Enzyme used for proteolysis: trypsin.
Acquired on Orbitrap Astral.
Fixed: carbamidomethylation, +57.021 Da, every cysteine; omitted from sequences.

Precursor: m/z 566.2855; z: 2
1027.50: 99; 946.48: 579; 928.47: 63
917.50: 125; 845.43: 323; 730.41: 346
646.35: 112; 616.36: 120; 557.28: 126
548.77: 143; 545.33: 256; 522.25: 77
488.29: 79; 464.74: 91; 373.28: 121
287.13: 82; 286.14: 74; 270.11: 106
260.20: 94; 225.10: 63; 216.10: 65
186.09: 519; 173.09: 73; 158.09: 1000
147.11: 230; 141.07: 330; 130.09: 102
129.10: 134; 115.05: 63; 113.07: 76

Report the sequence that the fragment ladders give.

A precursor at m/z 566.2855 with charge 2+ means a neutral mass of 1130.556 Da.

Stepping through the y ions from the C-terminus, beginning from water plus a proton (19.018):
y1 147.11: +128.09 = K
y2 260.20: +113.09 = L/I
y3 373.28: +113.08 = L/I
y5 545.33: +172.05 = a gap that fits D + G (order open)
y6 616.36: +71.03 = A
y7 730.41: +114.05 = N
y8 845.43: +115.02 = D
y9 946.48: +101.05 = T
From the final y ion to the whole peptide (MH+): 185.08 = a gap that fits A + N, or G + Q (order open)

Starting from a proton (1.007), the b series reads from the N-terminus:
b2 186.09: +185.08 = a gap that fits A + N, or G + Q (order open)
b3 287.13: +101.04 = T

That gives (185.08 Da)TDNA(172.05 Da)LLK; these steps do not settle the rest. Each L may be isoleucine.

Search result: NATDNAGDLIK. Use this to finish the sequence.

185.08 Da is NA, whose residues add up to 185.080.
172.05 Da is GD, whose residues add up to 172.048.
The whole peptide comes to 1130.557 Da, against 1130.556 measured.

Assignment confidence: firm, 99%
Identified fragments: 147.11 -> y1; 260.20 -> y2; 373.28 -> y3; 545.33 -> y5; 616.36 -> y6; 730.41 -> y7; 845.43 -> y8; 946.48 -> y9; 186.09 -> b2; 287.13 -> b3; 129.10 -> y1-H2O; 130.09 -> y1-NH3; 928.47 -> y9-H2O; 464.74 -> y9-H2O++; 270.11 -> b3-NH3; 158.09 -> a2; 557.28 -> precursor-H2O++; 173.09 -> internal-AT